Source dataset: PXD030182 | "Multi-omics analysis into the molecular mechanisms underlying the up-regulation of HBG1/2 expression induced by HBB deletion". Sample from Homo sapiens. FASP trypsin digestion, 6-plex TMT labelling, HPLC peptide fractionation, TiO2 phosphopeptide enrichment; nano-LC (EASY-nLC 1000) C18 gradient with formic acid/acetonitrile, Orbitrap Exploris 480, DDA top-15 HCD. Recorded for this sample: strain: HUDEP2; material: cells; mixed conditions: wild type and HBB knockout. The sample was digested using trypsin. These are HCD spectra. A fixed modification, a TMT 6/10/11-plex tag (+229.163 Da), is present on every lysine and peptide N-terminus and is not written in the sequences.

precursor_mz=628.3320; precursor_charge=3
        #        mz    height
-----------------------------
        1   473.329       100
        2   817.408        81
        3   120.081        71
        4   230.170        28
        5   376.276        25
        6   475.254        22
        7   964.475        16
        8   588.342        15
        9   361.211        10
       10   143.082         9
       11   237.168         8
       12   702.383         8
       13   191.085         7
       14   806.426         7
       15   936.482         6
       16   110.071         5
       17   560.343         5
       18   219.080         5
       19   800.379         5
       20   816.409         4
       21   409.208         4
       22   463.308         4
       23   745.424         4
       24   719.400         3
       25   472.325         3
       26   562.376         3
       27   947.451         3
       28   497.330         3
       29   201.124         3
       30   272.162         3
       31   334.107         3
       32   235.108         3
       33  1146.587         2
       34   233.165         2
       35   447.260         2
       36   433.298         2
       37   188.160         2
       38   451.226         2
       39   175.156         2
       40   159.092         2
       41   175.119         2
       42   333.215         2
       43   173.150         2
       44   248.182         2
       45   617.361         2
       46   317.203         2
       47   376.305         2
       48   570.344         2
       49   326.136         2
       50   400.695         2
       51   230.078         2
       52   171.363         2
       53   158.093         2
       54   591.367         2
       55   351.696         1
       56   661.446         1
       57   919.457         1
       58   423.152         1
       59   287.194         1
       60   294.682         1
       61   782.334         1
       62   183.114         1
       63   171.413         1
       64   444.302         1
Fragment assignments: imm(F) at 120.08, internal-IS-H2O at 183.11, internal-SM-CO at 191.09, internal-IS at 201.12, internal-SM at 219.08, internal-ND at 230.08, tag ion at 230.17, y(2) 2+ at 237.17, y(3) 2+ at 294.68, a(1) at 333.22, internal-SMD at 334.11, b(1) at 361.21, y(1) at 376.28, a(2) at 447.26, y(2) at 473.33, b(2) at 475.25, a(3) at 560.34, y(3)-H2O at 570.34, b(3) at 588.34, b(4) at 702.38, y(4) at 719.40, b(5)-NH3 at 800.38, y(5) at 806.43, b(5) at 817.41, a(6) at 936.48, b(6)-NH3 at 947.45, b(6) at 964.48, b(8)-H2O at 1146.59
ID: MNLNDFISMDPK [0.99]
PTMs: only the fixed ones
Chemical formula: C77[13C]8H137N17[15N]2O24S2
Theoretical neutral mass: 1881.9734 Da
Precursor mass error: +0.4 ppm
Cleavages seen: 11 of 11
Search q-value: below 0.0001
Protein match: Protein N-terminal glutamine amidohydrolase (NTAQ1, Q96HA8)
Protein positions: 173-184
Order not fixed by the main ion series: none